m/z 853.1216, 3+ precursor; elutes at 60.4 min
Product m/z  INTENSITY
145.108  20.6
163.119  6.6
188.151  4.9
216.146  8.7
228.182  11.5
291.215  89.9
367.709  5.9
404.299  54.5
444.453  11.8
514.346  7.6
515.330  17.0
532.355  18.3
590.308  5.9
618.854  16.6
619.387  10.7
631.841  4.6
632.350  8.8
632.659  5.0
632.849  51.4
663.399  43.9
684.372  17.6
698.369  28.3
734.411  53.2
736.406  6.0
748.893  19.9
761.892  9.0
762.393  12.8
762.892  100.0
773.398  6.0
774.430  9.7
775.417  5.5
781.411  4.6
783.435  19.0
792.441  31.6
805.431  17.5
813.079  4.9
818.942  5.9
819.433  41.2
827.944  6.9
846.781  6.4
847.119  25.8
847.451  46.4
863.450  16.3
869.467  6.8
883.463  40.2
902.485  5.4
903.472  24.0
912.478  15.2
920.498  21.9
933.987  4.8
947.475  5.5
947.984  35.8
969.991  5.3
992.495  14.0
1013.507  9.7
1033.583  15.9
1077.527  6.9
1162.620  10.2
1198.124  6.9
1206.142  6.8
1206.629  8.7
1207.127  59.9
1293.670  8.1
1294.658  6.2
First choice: [+144.1021]-AMK[+144.1021]DEEK[+144.1021]MEIQEMQLK[+144.1021]
How sure: medium
Runners-up: [+144.1021]-AMK[+144.1021]DEEK[+144.1021]MELQEMQLK[+144.1021] - very low
I/L variants: identical fragment masses.
Precursor neutral mass: 2556.343 Da
Explained peaks (first sequence):
762.892	b9 2+
291.215	y1
404.299	y2
734.411	b4
632.849	b7 2+
847.451	parent-NH3 3+
663.399	y4
819.433	b10 2+
883.463	b11 2+
947.984	b12 2+
792.441	y5
698.369	b8 2+
847.119	parent-H2O 3+
903.472	y6-NH3
920.498	y6
145.108	cleaved tag
783.435	y10 2+
532.355	y3
515.330	y3-NH3
863.450	b5
1033.583	y7
912.478	y12 2+
992.495	b6
619.387	b3
1162.620	y8
774.430	y5-H2O
1013.507	b13 2+
216.146	b1
1293.670	y9
514.346	y3-H2O
1077.527	b14 2+
1294.658	y9 iso1
367.709	b4 2+
775.417	y5-NH3
902.485	y6-H2O
969.991	y13 2+
188.151	a1
781.411	y15 3+

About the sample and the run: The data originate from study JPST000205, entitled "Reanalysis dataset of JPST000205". Biological source: Homo sapiens. The sample: strain: HCT116; material: cells; health: colorectal cancer; itraq mix: metastatic clone (116, 117) vs non-metastatic parent clone (114, 115). The digest was prepared with trypsin. Mass spectrometer: LTQ Orbitrap Velos.